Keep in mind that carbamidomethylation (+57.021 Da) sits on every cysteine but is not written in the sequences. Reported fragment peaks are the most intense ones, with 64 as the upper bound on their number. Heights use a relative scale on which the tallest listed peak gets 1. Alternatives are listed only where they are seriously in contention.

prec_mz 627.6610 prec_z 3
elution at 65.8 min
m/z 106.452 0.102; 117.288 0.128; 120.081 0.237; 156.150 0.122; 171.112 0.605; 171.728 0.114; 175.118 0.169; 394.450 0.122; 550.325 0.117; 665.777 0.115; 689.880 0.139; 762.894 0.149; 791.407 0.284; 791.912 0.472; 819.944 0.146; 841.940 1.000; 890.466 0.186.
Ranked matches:
- TPTGFYDRVWQILER - fairly confident
Molecular formula: C87H129N23O24 | Calculated mass: 1879.9581 Da | Precursor error: +1.6 ppm | Source protein: Phosphorylase b kinase regulatory subunit beta (PHKB, Q93100) | Location: 937-951 | Species: Homo sapiens | Precursor neutral mass: 1879.961 Da
Assignments: {"841.940": "y13^2+", "171.112": "a2", "791.912": "y12^2+ isotope", "791.407": "y12^2+", "120.081": "F immonium", "890.466": "y14^2+", "175.118": "y1", "762.894": "y11^2+", "550.325": "y8^2+"}

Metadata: Sample from Homo sapiens. Sample details: run type: fraction series; material: kidney cortex biopsy, pooled; fraction: gel slice 07. Protease for the digest: trypsin. For these measurements the instrument was Q Exactive HF.